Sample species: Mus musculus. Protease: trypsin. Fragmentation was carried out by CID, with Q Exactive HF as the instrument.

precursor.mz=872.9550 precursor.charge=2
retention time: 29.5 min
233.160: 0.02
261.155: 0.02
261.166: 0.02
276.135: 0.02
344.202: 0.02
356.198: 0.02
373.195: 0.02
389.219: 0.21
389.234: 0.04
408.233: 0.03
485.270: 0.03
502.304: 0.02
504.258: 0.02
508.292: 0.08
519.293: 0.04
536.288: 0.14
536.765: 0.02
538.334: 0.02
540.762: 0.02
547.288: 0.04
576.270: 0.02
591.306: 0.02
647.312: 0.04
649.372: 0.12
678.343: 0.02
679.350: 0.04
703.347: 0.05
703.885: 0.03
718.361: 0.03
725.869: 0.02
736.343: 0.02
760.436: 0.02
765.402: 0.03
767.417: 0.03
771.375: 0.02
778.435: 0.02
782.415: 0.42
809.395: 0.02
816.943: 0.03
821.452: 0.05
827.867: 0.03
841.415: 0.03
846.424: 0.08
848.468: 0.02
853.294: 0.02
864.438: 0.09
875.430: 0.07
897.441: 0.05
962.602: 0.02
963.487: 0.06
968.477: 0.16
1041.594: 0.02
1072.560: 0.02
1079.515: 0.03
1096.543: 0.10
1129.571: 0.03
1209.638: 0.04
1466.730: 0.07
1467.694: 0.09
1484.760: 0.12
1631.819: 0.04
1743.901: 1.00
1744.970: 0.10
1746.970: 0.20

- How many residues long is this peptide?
  15 residues in total.

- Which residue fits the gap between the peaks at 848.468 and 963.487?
  Observed difference: 115.019. Matching residue: aspartate (D). Residue mass: 115.027.

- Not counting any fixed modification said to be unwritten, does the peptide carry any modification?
  The answer is no.

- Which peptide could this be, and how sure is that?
  - LFQFLQADPHNSLSK (high)

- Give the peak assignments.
  y7 (782.415) | y8 (897.441) | y9 (968.477) | y10 (1096.543) | y11 (1209.638) | y13 (1484.760) | y14 (1631.819) | b3 (389.219) | b4 (536.288) | b5 (649.372) | b7 (848.468) | b8 (963.487) | y10-17 (1079.515) | y13-18 (1466.730) | a4 (508.292) | precursor-17^2 (864.438) | internal FQ (276.135)

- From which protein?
  Enhancer of mRNA-decapping protein 4 (Edc4, Q3UJB9), residues 1374 to 1388.

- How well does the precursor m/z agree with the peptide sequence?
  The error is +0.6 ppm, given a calculated m/z of 872.9545.

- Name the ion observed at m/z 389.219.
  What appears at m/z 389.219 is b3, namely the first 3 residues (LFQ), charge 1+.

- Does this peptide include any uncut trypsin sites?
  There are none.